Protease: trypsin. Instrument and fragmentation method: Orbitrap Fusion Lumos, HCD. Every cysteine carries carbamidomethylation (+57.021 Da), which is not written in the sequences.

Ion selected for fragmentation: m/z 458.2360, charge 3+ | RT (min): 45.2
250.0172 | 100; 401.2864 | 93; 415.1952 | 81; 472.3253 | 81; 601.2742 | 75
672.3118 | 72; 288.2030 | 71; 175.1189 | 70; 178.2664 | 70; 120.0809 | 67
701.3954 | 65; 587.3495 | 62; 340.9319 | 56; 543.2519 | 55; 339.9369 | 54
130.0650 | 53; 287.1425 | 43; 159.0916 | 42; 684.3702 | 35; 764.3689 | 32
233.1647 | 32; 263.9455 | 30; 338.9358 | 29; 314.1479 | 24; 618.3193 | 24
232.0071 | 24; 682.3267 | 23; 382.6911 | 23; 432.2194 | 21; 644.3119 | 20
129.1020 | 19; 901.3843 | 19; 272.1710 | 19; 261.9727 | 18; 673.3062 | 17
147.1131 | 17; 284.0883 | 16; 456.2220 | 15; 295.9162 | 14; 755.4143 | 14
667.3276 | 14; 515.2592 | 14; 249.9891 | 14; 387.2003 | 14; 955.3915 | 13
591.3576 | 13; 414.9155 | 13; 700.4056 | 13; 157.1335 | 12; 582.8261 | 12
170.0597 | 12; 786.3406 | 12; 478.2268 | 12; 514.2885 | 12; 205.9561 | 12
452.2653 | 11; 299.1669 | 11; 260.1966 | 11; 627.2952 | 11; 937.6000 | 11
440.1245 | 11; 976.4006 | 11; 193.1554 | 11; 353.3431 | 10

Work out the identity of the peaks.
175.1189,y1 +R
288.2030,y2 +L
401.2864,y3 +L
472.3253,y4 +A
587.3495,y5 +D
701.3954,y6 +N
415.1952,b3 +REE
601.2742,b4 +W
672.3118,b5 +A
901.3843,b7 +ND
543.2519,b9(2+) +AL
684.3702,y6-NH3
755.4143,y7-NH3
955.3915,b8-NH3
387.2003,a3
644.3119,a5
159.0916,imm(W)

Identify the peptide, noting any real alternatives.
#1 REEWANDALLR	0.99

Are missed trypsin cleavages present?
It contains 1, located after R1.

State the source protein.
Ecto-ADP-ribosyltransferase 3 (Art3, Q8R2G4), residues 57 to 67.